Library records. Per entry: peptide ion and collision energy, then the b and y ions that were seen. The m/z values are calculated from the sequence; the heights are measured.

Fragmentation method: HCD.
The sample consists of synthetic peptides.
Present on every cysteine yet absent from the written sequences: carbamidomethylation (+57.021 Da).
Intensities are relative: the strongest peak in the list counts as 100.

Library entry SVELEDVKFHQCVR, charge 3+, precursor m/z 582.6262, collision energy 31
175.119   14 <y1>
187.108   39 <b2>
316.150   13 <b3>
429.234   3 <b4>
434.218   5 <y3>
487.753   12 <y7^2>
537.287   24 <y8^2>
562.277   10 <y4>
594.801   27 <y9^2>
659.322   38 <y10^2>
699.336   17 <y5>
715.864   42 <y11^2>
772.372   18 <b7>
780.385   100 <y12^2>
846.404   22 <y6>
974.499   13 <y7>

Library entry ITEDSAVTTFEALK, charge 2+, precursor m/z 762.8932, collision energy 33
147.113   12 <y1>
215.139   49 <b2>
260.197   11 <y2>
331.234   20 <y3>
344.182   2 <b3>
459.209   7 <b4>
460.277   19 <y4>
546.241   3 <b5>
607.345   22 <y5>
617.278   5 <b6>
708.393   30 <y6>
809.440   100 <y7>
908.509   63 <y8>
979.546   35 <y9>
1066.578   38 <y10>
1181.605   48 <y11>
1310.647   50 <y12>
1411.695   20 <y13>

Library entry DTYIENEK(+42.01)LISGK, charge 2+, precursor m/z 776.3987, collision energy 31
147.113   23 <y1>
204.134   24 <y2>
217.082   23 <b2>
291.166   100 <y3>
380.145   39 <b3>
404.250   41 <y4>
493.229   11 <b4>
517.334   30 <y5>
687.440   22 <y6>
816.483   16 <y7>
865.357   4 <b7>
930.525   40 <y8>
1059.568   87 <y9>
1172.652   36 <y10>

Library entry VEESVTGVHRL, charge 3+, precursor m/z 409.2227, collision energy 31
213.135   5 <y3^2>
229.118   18 <b2>
262.669   2 <y4^2>
288.203   11 <y2>
291.180   7 <y5^2>
341.703   21 <y6^2>
358.161   2 <b3>
391.238   3 <y7^2>
425.262   35 <y3>
434.754   5 <y8^2>
445.193   1 <b4>
524.330   11 <y4>
563.796   1 <y10^2>
581.352   62 <y5>
682.399   100 <y6>
781.468   16 <y7>
868.500   24 <y8>

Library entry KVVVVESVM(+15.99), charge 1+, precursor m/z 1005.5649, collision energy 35
166.053   57 <y1>
228.171   15 <b2>
265.122   25 <y2>
327.239   61 <b3>
352.154   18 <y3>
426.307   100 <b4>
481.196   10 <y4>
525.376   75 <b5>
580.265   12 <y5>
654.419   43 <b6>
679.333   3 <y6>
741.451   47 <b7>
840.519   31 <b8>

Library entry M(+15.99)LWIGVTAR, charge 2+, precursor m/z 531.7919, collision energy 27
175.119   4 <y1>
246.156   3 <y2>
261.127   36 <b2>
347.204   11 <y3>
401.732   3 <y7^2>
446.272   7 <y4>
447.206   67 <b3>
503.294   100 <y5>
560.290   9 <b4>
616.378   84 <y6>
716.380   1 <b6>
802.457   95 <y7>
915.541   7 <y8>

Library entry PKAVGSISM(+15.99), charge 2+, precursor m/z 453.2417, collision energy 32
166.053   100 <y1>
226.155   23 <b2>
253.085   97 <y2>
297.192   11 <b3>
327.203   11 <b7^2>
366.169   4 <y3>
370.719   1 <b8^2>
396.261   9 <b4>
510.223   2 <y5>
540.314   19 <b6>
653.398   17 <b7>
680.328   1 <y7>
740.430   12 <b8>

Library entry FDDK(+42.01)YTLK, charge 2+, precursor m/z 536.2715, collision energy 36
147.113   54 <y1>
260.197   35 <y2>
263.103   32 <b2>
347.710   2 <y5^2>
361.245   70 <y3>
378.130   7 <b3>
463.219   4 <b7^2>
524.308   56 <y4>
548.235   6 <b4>
694.413   46 <y5>
711.298   1 <b5>
809.440   75 <y6>
924.467   100 <y7>

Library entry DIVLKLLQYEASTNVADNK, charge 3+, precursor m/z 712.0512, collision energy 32
147.113   10 <y1>
229.118   100 <b2>
261.156   46 <y2>
328.187   56 <b3>
376.183   29 <y3>
441.271   17 <b4>
447.220   59 <y4>
462.300   7 <b8^2>
543.832   10 <b9^2>
546.288   25 <y5>
569.366   4 <b5>
608.353   6 <b10^2>
643.871   4 <b11^2>
660.331   37 <y6>
682.450   23 <b6>
687.387   2 <b12^2>
761.379   34 <y7>
795.534   29 <b7>
844.467   2 <b15^2>
847.441   16 <y15^2>
848.411   78 <y8>
903.983   15 <y16^2>
919.448   90 <y9>
923.592   46 <b8>
953.518   24 <y17^2>
1048.491   25 <y10>
1086.656   14 <b9>
1211.554   22 <y11>
1215.698   4 <b10>
1339.612   4 <y12>
1452.697   2 <y13>

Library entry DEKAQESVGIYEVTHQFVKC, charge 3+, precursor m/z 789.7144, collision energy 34
136.075   50 <Imm-Y>
179.048   100 <y1>
245.077   12 <b2>
307.143   84 <y2>
351.159   2 <b6^2>
373.172   13 <b3>
394.675   2 <b7^2>
406.212   15 <y3>
409.703   11 <y6^2>
444.209   38 <b4>
460.226   6 <y7^2>
472.720   5 <b9^2>
509.761   5 <y8^2>
553.280   14 <y4>
572.267   15 <b5>
655.814   8 <y10^2>
681.339   14 <y5>
701.310   11 <b6>
740.866   5 <y12^2>
788.342   8 <b7>
790.401   23 <y13^2>
818.398   17 <y6>
833.917   7 <y14^2>
843.902   3 <b15^2>
887.411   5 <b8>
898.438   4 <y15^2>
907.931   5 <b16^2>
919.445   20 <y7>
944.432   15 <b9>
962.467   3 <y16^2>
981.466   3 <b17^2>
997.986   5 <y17^2>
1018.514   9 <y8>
1031.000   4 <b18^2>
1057.516   7 <b10>
1147.556   10 <y9>
1310.620   13 <y10>
1480.725   4 <y12>

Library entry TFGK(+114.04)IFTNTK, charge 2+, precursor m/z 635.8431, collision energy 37
147.113   38 <y1>
248.160   46 <y2>
249.123   40 <b2>
362.203   39 <y3>
463.251   72 <y4>
483.274   7 <y7^2>
548.283   12 <b4>
610.320   100 <y5>
661.367   15 <b5>
723.404   86 <y6>
909.483   8 <b7>
965.541   22 <y7>
1022.563   59 <y8>

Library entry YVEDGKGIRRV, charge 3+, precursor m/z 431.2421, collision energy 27
263.139   5 <b2>
393.259   21 <y7^2>
450.772   11 <y8^2>
515.294   100 <y9^2>
564.828   39 <y10^2>